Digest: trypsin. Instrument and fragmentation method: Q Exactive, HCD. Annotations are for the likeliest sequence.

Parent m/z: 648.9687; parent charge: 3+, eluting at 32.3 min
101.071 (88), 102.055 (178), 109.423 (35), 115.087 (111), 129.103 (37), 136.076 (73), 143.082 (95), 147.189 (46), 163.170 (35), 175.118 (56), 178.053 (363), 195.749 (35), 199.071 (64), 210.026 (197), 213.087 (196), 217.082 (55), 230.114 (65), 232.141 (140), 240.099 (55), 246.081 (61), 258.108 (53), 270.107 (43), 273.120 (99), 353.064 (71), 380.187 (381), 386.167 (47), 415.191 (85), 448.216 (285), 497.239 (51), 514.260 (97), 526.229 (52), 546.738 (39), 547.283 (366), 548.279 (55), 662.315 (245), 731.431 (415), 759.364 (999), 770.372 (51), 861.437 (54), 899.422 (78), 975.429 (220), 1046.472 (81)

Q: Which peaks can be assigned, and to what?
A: [(101.071, "imm Q"), (102.055, "imm E"), (115.087, "a2"), (143.082, "b2"), (175.118, "y1"), (199.071, "internal SE-H2O"), (213.087, "internal PD"), (217.082, "internal SE"), (230.114, "b3"), (232.141, "y2"), (240.099, "internal QE-H2O"), (258.108, "internal QE"), (273.120, "internal SGQ"), (380.187, "y7²⁺"), (386.167, "internal QQE"), (415.191, "b5"), (448.216, "y4"), (497.239, "b6-NH3"), (514.260, "b6"), (547.283, "y5"), (662.315, "y6"), (759.364, "y7"), (770.372, "b8"), (899.422, "b9"), (975.429, "y9"), (1046.472, "y10")]

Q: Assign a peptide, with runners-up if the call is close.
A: AASGQVQQEASEPDVSEGR
ID confidence: 0.99

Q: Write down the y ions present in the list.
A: y1, y2, y4, y5, y6, y7, y9 and y10.

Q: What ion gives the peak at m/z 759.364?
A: Peak at m/z 759.364, assigned y7: the last 7 residues (PDVSEGR), charge 1+.

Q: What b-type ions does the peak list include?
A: b2, b3, b5, b6, b8 and b9.

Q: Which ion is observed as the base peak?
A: m/z 759.364 is due to y7, that is, the last 7 residues (PDVSEGR), charge 1+.